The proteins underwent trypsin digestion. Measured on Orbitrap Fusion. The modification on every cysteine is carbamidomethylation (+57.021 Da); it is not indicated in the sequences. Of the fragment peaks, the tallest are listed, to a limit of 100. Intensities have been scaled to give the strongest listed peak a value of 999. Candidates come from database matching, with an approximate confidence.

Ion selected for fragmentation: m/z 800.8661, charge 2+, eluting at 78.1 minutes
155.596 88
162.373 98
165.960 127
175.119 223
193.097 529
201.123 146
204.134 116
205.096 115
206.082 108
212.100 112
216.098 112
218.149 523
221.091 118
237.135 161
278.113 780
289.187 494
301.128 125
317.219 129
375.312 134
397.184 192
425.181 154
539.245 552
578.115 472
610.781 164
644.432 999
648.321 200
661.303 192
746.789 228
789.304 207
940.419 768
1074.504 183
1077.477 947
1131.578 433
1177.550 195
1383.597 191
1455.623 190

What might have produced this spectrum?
{"GYGFVHYETEEAAK": 0.99}

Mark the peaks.
1077.477 y9 | 278.113 b3 | 940.419 y8 | 539.245 y9^2 | 193.097 a2 | 218.149 y2 | 289.187 y3 | 648.321 y6 | 661.303 b6 | 397.184 a4 | 1383.597 b12 | 237.135 int. VH | 425.181 b4 | 201.123 y2-NH3 | 301.128 int. HY | 221.091 b2 | 205.096 int. GF

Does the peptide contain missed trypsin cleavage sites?
No.